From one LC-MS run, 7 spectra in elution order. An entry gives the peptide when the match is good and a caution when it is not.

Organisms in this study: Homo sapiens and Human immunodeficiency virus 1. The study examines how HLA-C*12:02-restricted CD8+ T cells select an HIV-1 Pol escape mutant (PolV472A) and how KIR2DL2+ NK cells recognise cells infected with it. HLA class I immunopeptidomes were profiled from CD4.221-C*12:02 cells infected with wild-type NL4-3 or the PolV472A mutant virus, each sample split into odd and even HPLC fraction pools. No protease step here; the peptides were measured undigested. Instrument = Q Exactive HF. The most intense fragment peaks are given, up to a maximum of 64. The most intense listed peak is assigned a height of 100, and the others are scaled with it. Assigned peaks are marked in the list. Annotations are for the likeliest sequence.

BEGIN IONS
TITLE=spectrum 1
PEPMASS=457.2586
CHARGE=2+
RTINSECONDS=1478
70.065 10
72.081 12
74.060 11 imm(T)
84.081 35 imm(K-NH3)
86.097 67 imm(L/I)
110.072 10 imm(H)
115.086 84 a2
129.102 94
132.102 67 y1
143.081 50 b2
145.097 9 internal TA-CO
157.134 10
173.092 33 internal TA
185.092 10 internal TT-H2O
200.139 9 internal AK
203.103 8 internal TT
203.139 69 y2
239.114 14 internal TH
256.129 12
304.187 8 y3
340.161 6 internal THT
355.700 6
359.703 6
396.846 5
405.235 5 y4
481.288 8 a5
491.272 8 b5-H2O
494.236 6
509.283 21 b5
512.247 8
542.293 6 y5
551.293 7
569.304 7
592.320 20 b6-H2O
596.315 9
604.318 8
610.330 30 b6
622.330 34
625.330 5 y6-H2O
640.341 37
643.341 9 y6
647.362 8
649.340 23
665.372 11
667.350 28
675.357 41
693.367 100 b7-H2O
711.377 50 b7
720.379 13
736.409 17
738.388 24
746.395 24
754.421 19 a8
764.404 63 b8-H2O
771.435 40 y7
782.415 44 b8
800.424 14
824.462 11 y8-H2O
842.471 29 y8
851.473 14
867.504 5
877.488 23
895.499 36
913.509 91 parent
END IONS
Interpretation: AAKTHTTAL (99%)

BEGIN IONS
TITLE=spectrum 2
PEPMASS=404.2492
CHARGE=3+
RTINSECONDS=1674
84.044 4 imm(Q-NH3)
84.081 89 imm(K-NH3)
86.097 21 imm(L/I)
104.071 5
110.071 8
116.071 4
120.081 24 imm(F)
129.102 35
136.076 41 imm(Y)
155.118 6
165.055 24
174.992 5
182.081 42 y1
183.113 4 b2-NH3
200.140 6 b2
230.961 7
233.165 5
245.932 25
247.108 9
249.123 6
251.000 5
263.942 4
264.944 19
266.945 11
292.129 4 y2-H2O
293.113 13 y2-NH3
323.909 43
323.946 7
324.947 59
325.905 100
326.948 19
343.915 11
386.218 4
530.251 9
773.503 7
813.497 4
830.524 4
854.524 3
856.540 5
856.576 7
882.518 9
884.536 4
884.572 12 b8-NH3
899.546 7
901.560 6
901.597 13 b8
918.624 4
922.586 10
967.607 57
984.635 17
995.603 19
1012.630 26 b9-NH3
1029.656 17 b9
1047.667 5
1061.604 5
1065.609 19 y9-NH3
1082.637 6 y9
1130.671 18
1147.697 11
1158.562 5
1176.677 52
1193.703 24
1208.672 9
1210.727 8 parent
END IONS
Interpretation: KAKGKKFLQY (90%)

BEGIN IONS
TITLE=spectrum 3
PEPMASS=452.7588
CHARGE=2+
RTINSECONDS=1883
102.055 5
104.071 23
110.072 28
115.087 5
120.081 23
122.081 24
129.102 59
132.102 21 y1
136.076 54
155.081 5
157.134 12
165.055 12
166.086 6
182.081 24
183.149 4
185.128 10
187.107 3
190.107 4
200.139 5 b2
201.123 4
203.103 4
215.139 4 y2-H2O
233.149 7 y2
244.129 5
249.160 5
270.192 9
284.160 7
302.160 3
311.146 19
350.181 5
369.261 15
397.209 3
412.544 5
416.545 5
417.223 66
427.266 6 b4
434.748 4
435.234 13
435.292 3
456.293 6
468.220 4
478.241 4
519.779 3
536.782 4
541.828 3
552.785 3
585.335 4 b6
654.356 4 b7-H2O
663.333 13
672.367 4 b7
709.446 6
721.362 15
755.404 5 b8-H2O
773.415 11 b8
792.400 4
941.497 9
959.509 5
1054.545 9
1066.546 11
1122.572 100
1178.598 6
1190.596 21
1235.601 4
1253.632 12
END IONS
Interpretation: KAQVTGSTL (90%)

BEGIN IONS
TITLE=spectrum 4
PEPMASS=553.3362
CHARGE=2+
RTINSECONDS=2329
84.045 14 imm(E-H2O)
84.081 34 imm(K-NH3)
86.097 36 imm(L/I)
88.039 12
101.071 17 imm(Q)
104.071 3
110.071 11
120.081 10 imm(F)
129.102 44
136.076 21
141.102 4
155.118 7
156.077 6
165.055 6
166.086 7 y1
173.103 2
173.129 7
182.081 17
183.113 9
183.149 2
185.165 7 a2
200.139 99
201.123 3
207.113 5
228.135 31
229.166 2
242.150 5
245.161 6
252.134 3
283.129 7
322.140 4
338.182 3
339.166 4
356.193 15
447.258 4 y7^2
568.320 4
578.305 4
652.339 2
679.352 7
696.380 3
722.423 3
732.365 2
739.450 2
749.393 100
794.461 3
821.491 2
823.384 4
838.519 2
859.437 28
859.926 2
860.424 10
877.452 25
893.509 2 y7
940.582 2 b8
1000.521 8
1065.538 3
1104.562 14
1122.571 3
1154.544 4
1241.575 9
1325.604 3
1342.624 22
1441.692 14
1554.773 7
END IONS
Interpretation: VIKQITKEF (30%)
Likely co-fragmented peptide: NIQPNRVTY [z=2] - y1 182.081, b2 228.135, y2 283.129, b3 356.193, y5 652.339, y6 749.393, y7 877.452

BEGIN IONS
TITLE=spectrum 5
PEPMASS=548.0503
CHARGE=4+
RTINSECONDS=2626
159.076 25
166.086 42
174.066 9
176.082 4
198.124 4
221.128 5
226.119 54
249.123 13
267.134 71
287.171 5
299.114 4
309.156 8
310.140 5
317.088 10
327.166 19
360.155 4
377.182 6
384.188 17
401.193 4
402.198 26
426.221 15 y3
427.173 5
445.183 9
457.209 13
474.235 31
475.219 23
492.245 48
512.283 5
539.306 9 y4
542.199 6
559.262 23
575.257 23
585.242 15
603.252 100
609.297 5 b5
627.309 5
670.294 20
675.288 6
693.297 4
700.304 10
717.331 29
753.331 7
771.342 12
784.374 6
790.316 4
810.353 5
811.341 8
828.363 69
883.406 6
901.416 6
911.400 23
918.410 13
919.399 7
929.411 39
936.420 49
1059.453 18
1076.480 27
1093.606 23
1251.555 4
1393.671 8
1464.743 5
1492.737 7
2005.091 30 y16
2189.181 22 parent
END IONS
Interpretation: SPHRMPLEFKTLNVLHNR (60%)

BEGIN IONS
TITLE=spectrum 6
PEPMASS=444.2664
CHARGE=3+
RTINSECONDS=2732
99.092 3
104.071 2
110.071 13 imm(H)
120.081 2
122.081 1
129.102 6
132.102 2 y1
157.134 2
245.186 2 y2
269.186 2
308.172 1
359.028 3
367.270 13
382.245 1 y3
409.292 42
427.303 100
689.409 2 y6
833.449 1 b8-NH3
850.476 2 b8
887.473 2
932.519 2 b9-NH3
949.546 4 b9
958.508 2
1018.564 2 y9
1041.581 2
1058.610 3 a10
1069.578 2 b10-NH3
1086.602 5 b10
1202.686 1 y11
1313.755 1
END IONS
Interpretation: KAISLEHAVHII (99%)

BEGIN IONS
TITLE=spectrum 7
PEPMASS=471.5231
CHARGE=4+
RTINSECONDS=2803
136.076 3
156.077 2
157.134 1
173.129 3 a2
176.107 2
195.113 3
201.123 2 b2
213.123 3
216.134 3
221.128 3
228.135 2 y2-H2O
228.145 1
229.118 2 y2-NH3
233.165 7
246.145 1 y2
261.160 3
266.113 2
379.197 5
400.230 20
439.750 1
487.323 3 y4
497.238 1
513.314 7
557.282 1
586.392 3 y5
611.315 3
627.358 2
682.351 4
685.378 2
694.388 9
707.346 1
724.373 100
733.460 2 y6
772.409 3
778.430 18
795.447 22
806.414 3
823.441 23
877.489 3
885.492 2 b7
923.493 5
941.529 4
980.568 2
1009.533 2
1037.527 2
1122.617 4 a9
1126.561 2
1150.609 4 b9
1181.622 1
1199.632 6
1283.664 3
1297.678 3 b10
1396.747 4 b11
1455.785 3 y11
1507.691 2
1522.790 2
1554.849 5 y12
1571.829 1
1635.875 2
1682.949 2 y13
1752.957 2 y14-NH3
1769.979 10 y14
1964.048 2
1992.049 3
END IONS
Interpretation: LSKVWRDQHFVKIQV (90%)